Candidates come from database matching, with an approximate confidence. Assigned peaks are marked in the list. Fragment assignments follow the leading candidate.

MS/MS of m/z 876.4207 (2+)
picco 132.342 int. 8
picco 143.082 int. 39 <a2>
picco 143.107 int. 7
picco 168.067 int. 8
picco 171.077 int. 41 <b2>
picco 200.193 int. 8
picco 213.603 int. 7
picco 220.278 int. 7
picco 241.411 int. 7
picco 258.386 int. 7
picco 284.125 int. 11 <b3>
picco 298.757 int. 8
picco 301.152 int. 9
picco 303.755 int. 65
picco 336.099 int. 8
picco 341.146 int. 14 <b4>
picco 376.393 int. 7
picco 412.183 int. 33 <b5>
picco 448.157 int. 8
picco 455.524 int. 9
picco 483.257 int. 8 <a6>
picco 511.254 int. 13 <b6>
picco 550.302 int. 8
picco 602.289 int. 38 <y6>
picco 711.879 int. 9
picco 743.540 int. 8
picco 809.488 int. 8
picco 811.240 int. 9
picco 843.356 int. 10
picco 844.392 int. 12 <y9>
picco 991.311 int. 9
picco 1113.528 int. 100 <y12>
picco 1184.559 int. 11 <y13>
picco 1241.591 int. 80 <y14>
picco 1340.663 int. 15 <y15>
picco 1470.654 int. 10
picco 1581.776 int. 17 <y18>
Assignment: GP(+15.99)P(+15.99)GAVGAP(+15.99)GVNGAP(+15.99)GEAGR
P(correct): 40%
Precursor neutral mass: 1750.827 Da

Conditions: Source species: Equus caballus. Digestion protease: trypsin. Run on Q Exactive HF.